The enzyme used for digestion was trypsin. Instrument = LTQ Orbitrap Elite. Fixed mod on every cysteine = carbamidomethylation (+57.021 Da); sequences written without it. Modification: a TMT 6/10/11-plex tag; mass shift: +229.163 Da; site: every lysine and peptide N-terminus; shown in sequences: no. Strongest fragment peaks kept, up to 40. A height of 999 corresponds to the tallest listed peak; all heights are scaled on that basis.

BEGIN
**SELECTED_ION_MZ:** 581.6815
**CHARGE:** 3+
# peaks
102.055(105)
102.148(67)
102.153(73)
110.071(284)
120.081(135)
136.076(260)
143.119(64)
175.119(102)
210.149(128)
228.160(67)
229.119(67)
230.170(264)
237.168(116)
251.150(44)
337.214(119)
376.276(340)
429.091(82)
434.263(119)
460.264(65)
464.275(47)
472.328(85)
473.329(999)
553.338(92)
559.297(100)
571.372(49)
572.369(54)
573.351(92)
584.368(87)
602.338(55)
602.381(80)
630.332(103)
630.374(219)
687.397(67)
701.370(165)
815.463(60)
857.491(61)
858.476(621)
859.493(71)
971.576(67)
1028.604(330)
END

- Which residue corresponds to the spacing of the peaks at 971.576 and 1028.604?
  Gap of 57.028 observed, consistent with residue mass 57.021 for glycine (G).

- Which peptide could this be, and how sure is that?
  TELGLDLGLEPK
Estimated confidence: 0.99

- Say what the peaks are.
  y1 (376.28) | y2 (473.33) | y2 2+ (237.17) | y3 (602.38) | b2 (460.26) | b3 (573.35) | b4 (630.37) | b6 (858.48) | b7 (971.58) | b8 (1028.60) | y3-H2O (584.37) | int(LD) (229.12) | imm(E) (102.06) | whole tag (230.17)

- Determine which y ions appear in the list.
  y1, y2 and y3.